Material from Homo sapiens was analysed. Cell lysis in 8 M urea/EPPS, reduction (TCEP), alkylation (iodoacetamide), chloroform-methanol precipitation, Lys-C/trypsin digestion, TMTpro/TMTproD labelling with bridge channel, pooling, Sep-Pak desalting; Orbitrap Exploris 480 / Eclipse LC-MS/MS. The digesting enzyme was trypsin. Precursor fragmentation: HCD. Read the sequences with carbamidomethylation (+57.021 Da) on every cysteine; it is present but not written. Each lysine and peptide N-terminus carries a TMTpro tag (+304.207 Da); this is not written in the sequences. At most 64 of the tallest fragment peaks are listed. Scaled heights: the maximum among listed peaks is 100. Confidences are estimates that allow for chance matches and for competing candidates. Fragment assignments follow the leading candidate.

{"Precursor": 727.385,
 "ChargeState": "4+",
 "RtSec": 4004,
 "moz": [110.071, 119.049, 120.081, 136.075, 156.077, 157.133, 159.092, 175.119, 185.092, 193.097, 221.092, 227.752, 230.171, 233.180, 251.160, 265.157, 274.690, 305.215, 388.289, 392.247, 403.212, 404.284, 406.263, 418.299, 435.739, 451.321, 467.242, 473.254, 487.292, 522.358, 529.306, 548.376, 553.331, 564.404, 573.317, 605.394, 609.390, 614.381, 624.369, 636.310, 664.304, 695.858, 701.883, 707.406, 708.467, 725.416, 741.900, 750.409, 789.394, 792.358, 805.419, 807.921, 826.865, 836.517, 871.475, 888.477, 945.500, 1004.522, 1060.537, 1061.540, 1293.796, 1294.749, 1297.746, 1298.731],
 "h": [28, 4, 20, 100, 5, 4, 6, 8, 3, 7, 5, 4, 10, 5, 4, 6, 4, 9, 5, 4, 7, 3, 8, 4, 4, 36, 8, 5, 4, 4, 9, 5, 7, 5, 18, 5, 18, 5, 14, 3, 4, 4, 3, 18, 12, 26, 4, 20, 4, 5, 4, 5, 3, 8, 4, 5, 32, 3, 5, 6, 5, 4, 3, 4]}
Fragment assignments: y1 451.321; y2 522.358; y3 609.390; y5 836.517; y6^2 487.292; y10^2 701.883; y11^2 750.409; y12^2 807.921; b1 406.263; b2 553.331; b3 624.369; b4 725.416; b5 888.477; b6 945.500; y11-NH3^2 741.900; b4-H2O 707.406; int(PS) 185.092; int(YG-CO) 193.097; int(YG) 221.092; int(PSLDNH) 664.304; imm H 110.071; imm F 120.081; imm Y 136.075; whole tag 305.215
Shortlist: {"TFATYGYALDPSLDNHQVSAK": "high"}
Modified residues: only the fixed ones
Theoretical neutral mass: 2905.5107 Da
Matched intensity: 64%
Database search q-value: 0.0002
Protein match: Pre-mRNA-processing factor 17 (CDC40, O60508)
Taxon: Homo sapiens
Order not shown by the fragments: Y7-L9, S12-N15, Q17-V18